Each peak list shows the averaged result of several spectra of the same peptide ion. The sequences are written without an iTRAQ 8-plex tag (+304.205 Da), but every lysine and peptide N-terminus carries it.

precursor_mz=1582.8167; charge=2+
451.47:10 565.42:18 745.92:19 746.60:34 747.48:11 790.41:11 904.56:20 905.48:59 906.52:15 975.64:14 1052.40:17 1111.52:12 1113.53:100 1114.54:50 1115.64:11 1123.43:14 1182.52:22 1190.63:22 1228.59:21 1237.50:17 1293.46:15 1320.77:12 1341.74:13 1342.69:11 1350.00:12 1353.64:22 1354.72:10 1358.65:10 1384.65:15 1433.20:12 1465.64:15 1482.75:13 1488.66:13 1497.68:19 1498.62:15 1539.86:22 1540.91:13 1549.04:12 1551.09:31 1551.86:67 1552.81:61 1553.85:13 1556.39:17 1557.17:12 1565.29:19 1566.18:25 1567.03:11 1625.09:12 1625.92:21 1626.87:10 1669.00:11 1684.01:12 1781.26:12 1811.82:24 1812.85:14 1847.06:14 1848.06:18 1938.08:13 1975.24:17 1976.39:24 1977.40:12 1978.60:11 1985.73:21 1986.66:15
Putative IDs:
- DANNADFANFLQWYSQAGTPVVK, probability 99%
Formula: C130[13C]14H214N36[15N]2O42
Intensity explained: 34%
Protein match: Puromycin-sensitive aminopeptidase (MPA1, Q8H0S9)
Residues: 431-453
Ion assignments: y(1) = 451.47, y(4) = 746.60, y(4) 13C = 747.48, b(5) = 790.41, y(6) = 904.56, b(6) = 905.48, b(6) 13C = 906.52, y(7) = 975.64, b(7) = 1052.40, b(8) = 1123.43, y(9) = 1190.63, b(9) = 1237.50, y(10) = 1353.64, y(10) 13C = 1354.72, b(10) = 1384.65, b(11) = 1497.68, b(11) 13C = 1498.62, y(11) = 1539.86, y(11) 13C = 1540.91, b(12) = 1625.92, b(12) 13C = 1626.87, b(13) = 1811.82, b(13) 13C = 1812.85

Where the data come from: This sample is of Arabidopsis thaliana origin. The fragmentation method was CID. Low-resolution MS/MS; allow 0.5 m/z on fragment masses.